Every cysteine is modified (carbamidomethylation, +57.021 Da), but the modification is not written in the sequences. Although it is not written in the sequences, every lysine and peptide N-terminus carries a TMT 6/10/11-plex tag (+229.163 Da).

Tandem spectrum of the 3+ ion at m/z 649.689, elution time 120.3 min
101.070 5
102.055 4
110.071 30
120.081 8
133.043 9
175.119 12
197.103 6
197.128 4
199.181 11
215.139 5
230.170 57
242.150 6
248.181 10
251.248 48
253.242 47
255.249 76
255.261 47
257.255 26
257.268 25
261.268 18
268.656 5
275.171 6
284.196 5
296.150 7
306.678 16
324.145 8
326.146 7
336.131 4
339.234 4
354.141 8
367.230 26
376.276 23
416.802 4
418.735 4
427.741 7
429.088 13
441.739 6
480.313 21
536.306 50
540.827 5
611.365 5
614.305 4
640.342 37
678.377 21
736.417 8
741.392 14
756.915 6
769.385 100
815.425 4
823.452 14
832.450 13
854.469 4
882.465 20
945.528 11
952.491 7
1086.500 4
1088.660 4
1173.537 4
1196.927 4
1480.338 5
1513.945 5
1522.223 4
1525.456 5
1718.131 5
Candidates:
* HLCEILESSICK (99%)
PTMs: only the fixed ones | Molecular formula: C78[13C]8H145N19[15N]2O25S2 | Calculated mass: 1946.0371 Da | Share of listed intensity explained: 44% | Observed mass: 1946.045 Da
Identified fragments:
101.070 5 none
102.055 4 immonium E
110.071 30 immonium H
120.081 8 none
133.043 9 immonium C(cam)
175.119 12 none
197.103 6 none
197.128 4 none
199.181 11 none
215.139 5 none
230.170 57 tag ion
242.150 6 none
248.181 10 none
251.248 48 none
253.242 47 none
255.249 76 none
255.261 47 none
257.255 26 none
257.268 25 none
261.268 18 none
268.656 5 y2^2
275.171 6 none
284.196 5 none
296.150 7 none
306.678 16 none
324.145 8 none
326.146 7 none
336.131 4 none
339.234 4 a1
354.141 8 none
367.230 26 b1
376.276 23 y1
416.802 4 none
418.735 4 none
427.741 7 none
429.088 13 none
441.739 6 b5^2
480.313 21 b2
536.306 50 y2
540.827 5 none
611.365 5 none
614.305 4 none
640.342 37 b3
678.377 21 none
736.417 8 y4
741.392 14 a4
756.915 6 none
769.385 100 b4
815.425 4 none
823.452 14 y5
832.450 13 none
854.469 4 a5
882.465 20 b5
945.528 11 none
952.491 7 y6
1086.500 4 none
1088.660 4 none
1173.537 4 none
1196.927 4 none
1480.338 5 none
1513.945 5 none
1522.223 4 none
1525.456 5 none
1718.131 5 none

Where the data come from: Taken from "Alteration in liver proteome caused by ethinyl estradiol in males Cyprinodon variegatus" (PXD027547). The biological material was derived from Cyprinodon variegatus. The sample: run type: fraction series; material: liver; sex: male; TMT mix: 5 ethinyl estradiol 100 ng/L pools and 5 solvent control (DMSO) pools; time: 7 days exposure. enzyme=trypsin. Which instrument? LTQ Orbitrap Elite.